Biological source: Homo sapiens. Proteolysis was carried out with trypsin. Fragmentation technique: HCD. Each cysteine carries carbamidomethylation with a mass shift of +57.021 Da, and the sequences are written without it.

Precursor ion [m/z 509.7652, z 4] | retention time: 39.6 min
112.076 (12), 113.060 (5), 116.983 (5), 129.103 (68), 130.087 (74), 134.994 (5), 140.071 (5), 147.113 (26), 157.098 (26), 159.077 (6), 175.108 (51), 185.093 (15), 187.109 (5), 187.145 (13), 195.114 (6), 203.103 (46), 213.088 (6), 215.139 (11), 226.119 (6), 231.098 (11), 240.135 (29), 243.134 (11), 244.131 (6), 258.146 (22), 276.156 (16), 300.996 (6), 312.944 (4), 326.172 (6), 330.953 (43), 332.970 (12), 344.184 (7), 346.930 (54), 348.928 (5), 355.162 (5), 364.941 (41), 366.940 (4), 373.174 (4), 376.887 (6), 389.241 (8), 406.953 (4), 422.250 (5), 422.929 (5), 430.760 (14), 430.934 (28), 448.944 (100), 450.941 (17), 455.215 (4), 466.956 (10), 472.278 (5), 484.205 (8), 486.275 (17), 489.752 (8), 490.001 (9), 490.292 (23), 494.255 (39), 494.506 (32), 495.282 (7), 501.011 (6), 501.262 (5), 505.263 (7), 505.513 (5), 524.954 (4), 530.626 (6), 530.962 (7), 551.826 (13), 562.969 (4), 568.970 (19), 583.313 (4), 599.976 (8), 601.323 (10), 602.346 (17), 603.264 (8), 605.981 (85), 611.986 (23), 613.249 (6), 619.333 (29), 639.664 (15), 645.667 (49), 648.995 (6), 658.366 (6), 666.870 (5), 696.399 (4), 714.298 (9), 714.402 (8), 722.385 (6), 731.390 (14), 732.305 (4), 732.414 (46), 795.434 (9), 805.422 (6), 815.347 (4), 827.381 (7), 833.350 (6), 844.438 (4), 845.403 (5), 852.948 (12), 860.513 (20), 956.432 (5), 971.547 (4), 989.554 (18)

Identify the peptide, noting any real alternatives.
TTEDKEETIQ[+0.9840]KLETLEK
How sure: 99%
Next best: nothing close

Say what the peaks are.
mz,ion
147.113,y1
276.156,y2
389.241,y3
490.292,y4
619.333,y5
732.414,y6
860.513,y7
430.760,y7++
989.554,y8
495.282,y8++
551.826,y9++
602.346,y10++
666.870,y11++
731.390,y12++
795.434,y13++
530.626,y13+++
852.948,y14++
568.970,y14+++
611.986,y15+++
645.667,y16+++
203.103,b2
833.350,b7
129.103,y1-H2O
130.087,y1-NH3
258.146,y2-H2O
472.278,y4-H2O
601.323,y5-H2O
714.402,y6-H2O
422.250,y7-NH3++
971.547,y8-H2O
486.275,y8-H2O++
722.385,y12-H2O++
844.438,y14-NH3++
185.093,b2-H2O
815.347,b7-H2O
175.108,a2
505.263,precursor-H2O++++
505.513,precursor-NH3++++
187.145,int. TI-CO
213.088,int. TE-H2O
215.139,int. TI
231.098,int. TE
243.134,int. IQ[+0.9840]
244.131,int. DK
326.172,int. ETI-H2O
344.184,int. ETI
355.162,int. EDK-H2O
373.174,int. EDK
530.962,y13+++ M+1

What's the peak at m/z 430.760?
The peak at m/z 430.760 is y7++: the last 7 residues (KLETLEK), charge 2+.

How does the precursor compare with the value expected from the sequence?
The calculated m/z is 509.7625, so the error is +5.3 ppm.

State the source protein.
DNA-directed RNA polymerase III subunit RPC7-like (POLR3GL, Q9BT43), residues 140 to 156.